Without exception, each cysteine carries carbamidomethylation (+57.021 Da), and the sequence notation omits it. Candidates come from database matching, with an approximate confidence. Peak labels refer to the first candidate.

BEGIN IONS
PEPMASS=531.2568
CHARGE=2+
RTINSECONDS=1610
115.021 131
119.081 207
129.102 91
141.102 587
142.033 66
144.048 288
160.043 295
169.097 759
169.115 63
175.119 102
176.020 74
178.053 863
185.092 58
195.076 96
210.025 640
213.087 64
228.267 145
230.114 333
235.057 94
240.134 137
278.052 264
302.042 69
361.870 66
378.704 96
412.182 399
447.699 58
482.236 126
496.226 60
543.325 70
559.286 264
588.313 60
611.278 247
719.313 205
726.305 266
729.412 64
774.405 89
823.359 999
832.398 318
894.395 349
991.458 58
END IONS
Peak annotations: y1 175.119; b2-NH3 213.087; b2 230.114; y5 559.286; y6 719.313; y7 832.398
Peptide call: TQICPEGTR (90%)
Precursor error: +1.8 ppm
Explained intensity: 14%

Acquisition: The specimen is from Temnothorax nylanderi. The study asks how the cestode Anomotaenia brevis changes its ant intermediate host Temnothorax nylanderi, which lives longer and changes behaviour and colour when infected. Haemolymph proteomes of infected ants and uninfected ants were compared to find parasite-secreted proteins and shifts in host proteins. Proteins were cut into peptides with trypsin. Measured on Q Exactive HF (HCD).